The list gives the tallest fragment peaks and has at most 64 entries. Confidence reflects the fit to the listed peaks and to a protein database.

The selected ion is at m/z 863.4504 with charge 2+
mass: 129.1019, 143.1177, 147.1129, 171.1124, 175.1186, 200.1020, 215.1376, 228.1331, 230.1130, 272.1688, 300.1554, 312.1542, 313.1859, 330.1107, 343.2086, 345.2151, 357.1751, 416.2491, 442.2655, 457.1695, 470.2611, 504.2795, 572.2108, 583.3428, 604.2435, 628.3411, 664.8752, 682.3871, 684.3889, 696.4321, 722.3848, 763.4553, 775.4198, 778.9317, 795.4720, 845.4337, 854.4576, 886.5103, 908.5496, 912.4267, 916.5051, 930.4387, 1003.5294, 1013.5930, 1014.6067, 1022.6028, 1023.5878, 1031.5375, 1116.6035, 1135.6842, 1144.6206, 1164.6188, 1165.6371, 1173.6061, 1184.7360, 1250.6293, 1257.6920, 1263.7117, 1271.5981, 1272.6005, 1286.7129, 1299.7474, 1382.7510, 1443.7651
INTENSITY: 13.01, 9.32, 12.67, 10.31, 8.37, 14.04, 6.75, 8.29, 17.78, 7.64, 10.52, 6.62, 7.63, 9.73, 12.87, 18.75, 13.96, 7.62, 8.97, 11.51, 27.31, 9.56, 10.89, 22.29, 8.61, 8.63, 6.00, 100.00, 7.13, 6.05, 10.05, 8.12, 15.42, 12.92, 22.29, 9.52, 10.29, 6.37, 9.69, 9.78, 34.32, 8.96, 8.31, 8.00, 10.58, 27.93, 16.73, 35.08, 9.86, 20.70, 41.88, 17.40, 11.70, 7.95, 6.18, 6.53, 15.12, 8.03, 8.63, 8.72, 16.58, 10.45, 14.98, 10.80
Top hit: EAM[Oxidation]NQLNLIPEIAPR picked at isotope +1
Chance of being right: 80%
Other possibilities: EAM[Oxidation]DQLNLIPEIAPR (5%)
More than one sequence is compatible with the scan.
Precursor neutral mass: 1724.886 Da (M+1 peak)
Interpreted peaks (best match):
m/z 175.1186: y1 +R
m/z 272.1688: y2 +P
m/z 343.2086: y3 +A
m/z 682.3871: y6 +PEI
m/z 795.4720: y7 +I
m/z 908.5496: y8 +L
m/z 1022.6028: y9 +N
m/z 1135.6842: y10 +L
m/z 930.4387: b8
m/z 330.1107: b3-H2O
m/z 572.2108: b5-H2O
m/z 912.4267: b8-H2O
Probably co-isolated: GIIDAILDGSIDKAPTK/2 at m/z 863.98, with y1 147.1129, b2 171.1124, y3 345.2151, y4 416.2491, b5 470.2611, b6 583.3428, b7 696.4321, y9 916.5051, y10 1031.5375, y11 1144.6206, b14 1382.7510, y14 1443.7651

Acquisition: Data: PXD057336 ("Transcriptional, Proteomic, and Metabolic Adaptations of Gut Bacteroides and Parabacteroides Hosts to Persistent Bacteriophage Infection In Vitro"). The proteins underwent trypsin digestion. Spectra from Orbitrap Exploris 480, fragmentation method HCD.